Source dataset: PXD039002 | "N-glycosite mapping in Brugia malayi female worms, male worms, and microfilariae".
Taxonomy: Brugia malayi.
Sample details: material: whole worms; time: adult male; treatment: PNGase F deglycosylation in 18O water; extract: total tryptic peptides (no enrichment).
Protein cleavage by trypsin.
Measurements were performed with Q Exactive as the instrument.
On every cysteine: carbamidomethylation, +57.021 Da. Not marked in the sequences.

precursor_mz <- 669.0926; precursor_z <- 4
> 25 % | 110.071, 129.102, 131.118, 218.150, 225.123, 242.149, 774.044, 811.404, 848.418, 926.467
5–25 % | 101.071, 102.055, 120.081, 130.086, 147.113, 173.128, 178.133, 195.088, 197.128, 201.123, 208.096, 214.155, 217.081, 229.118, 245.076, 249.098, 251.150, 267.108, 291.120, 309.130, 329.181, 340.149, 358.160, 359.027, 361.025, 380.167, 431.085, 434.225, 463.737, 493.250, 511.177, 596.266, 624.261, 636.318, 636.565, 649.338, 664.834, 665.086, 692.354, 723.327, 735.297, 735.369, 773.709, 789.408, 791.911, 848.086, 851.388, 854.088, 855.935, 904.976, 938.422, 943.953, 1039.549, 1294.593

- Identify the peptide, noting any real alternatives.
  LQIDEEHVQSIENVIHGNAISEAK
Confidence: confident
Not ruled out: nothing close

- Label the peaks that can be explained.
  811.404 → y22+++
110.071 → immonium H
242.149 → b2
774.044 → y21+++ isotope
218.150 → y2
129.102 → y1-H2O
926.467 → y9
225.123 → b2-NH3
147.113 → y1
773.709 → y21+++
102.055 → immonium E
789.408 → y8
130.086 → y1-NH3
463.737 → y9++
434.225 → y4
665.086 → precursor-NH3++++ isotope
664.834 → precursor-NH3++++
511.177 → internal-DEEH
1039.549 → y10
201.123 → y2-NH3
854.088 → y23+++
217.081 → internal-SE
214.155 → a2
309.130 → internal-HGN
380.167 → internal-HGNA
229.118 → internal-ID
649.338 → y18+++
245.076 → internal-DE
101.071 → immonium Q
267.108 → internal-EH
195.088 → internal-HG
735.369 → y20+++
692.354 → y19+++
249.098 → internal-EH-H2O
340.149 → internal-IDE-H2O
904.976 → y17++
251.150 → internal-IH
358.160 → internal-IDE
329.181 → y3-H2O

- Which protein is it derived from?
  Mitochondrial proton/calcium exchanger protein (bma-letm-1, A0A0H5S117), residues 501 to 524.